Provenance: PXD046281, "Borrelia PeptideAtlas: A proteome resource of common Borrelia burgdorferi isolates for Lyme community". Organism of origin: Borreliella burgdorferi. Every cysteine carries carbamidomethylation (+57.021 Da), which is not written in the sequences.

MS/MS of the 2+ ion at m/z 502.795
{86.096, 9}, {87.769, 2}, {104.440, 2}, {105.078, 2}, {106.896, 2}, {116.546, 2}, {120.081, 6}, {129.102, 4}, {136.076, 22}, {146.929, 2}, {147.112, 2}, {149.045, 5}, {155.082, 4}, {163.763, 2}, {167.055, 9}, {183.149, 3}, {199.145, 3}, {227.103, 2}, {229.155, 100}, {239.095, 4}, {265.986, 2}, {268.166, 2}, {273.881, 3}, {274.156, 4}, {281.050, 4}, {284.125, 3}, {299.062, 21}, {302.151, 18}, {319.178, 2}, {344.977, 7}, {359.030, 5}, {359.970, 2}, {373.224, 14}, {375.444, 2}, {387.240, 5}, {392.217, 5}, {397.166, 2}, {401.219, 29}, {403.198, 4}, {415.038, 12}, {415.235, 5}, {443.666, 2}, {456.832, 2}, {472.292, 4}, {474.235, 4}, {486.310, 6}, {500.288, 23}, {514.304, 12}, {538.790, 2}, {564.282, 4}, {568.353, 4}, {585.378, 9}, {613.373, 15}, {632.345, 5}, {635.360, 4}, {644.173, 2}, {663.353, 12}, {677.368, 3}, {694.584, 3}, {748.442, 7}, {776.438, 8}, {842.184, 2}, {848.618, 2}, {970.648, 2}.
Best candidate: unknown
Observed mass: 1003.575 Da